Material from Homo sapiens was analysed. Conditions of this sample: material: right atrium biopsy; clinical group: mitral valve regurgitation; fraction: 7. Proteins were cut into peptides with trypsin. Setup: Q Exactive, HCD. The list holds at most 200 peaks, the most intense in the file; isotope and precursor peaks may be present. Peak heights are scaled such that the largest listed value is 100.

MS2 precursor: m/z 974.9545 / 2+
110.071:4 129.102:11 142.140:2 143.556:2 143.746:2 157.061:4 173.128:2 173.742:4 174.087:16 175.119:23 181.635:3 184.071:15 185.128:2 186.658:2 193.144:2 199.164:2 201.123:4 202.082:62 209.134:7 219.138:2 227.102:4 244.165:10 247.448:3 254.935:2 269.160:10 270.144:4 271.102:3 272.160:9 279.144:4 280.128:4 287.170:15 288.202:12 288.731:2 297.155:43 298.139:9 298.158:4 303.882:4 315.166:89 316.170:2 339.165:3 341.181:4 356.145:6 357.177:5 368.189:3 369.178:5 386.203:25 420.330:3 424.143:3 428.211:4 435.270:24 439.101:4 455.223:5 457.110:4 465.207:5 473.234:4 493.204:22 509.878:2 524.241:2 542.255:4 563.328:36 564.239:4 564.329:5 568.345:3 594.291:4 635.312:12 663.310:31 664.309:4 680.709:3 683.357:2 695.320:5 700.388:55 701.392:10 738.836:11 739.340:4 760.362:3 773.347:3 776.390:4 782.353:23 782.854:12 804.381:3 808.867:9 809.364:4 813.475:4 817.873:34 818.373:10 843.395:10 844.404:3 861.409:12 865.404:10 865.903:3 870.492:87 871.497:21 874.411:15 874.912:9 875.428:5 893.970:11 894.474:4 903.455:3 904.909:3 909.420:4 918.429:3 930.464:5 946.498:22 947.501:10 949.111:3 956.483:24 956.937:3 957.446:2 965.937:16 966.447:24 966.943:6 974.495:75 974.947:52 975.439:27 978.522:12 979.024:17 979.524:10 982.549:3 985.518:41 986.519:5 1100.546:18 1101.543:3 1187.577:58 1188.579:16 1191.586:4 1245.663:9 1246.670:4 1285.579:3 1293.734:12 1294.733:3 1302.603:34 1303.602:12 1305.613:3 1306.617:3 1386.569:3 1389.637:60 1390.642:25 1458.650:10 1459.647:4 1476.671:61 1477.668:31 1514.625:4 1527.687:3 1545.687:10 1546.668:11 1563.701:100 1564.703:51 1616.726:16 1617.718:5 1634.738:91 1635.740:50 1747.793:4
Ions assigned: {"175.119": "y_1", "288.202": "y_2", "435.270": "y_3", "563.328": "y_4", "700.388": "y_5", "813.475": "y_6", "870.492": "y_7", "985.518": "y_8", "1100.546": "y_9", "1187.577": "y_10", "594.291": "y_10(2+)", "1302.603": "y_11", "1389.637": "y_12", "695.320": "y_12(2+)", "1476.671": "y_13", "738.836": "y_13(2+)", "1563.701": "y_14", "782.353": "y_14(2+)", "1634.738": "y_15", "817.873": "y_15(2+)", "874.411": "y_16(2+)", "202.082": "b_2", "315.166": "b_3", "386.203": "b_4", "473.234": "b_5", "1386.569": "b_14", "1514.625": "b_15", "683.357": "y_5-NH3", "1285.579": "y_11-NH3", "1458.650": "y_13-H2O", "1545.687": "y_14-H2O", "1546.668": "y_14-NH3", "773.347": "y_14-H2O(2+)", "1616.726": "y_15-H2O", "808.867": "y_15-H2O(2+)", "865.404": "y_16-H2O(2+)", "909.420": "y_17-NH3(2+)", "184.071": "b_2-H2O", "297.155": "b_3-H2O", "298.139": "b_3-NH3", "368.189": "b_4-H2O", "369.178": "b_4-NH3", "455.223": "b_5-H2O", "542.255": "b_6-H2O", "174.087": "a_2", "287.170": "a_3", "965.937": "prec-H2O(2+)", "974.947": "prec(2+)", "173.128": "int SI-CO", "185.128": "int IA", "201.123": "int SI", "272.160": "int SIA", "110.071": "imm. H", "298.158": "b_3-H2O isotope", "316.170": "b_3 isotope", "564.329": "y_4 isotope", "701.392": "y_5 isotope", "739.340": "y_13(2+) isotope", "782.854": "y_14(2+) isotope", "809.364": "y_15-H2O(2+) isotope", "818.373": "y_15(2+) isotope", "865.903": "y_16-H2O(2+) isotope", "871.497": "y_7 isotope", "874.912": "y_16(2+) isotope", "966.447": "prec-H2O(2+) isotope", "966.943": "prec-H2O(2+) 2nd isotope", "986.519": "y_8 isotope", "1101.543": "y_9 isotope", "1188.579": "y_10 isotope", "1303.602": "y_11 isotope", "1390.642": "y_12 isotope", "1459.647": "y_13-H2O isotope", "1477.668": "y_13 isotope", "1564.703": "y_14 isotope", "1617.718": "y_15-H2O isotope", "1635.740": "y_15 isotope"}
Best candidate: NSIASSSDSDDGLHQFLR
Estimated confidence: 0.99
Alternative assignments: n/a
Modified residues: none
Chemical formula: C80H125N25O32
Mass error: +1.1 ppm
Bond coverage: 16 of 17
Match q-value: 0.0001
Species: Homo sapiens
Precursor neutral mass: 1947.894 Da
Residues the ladder does not order: N1-S2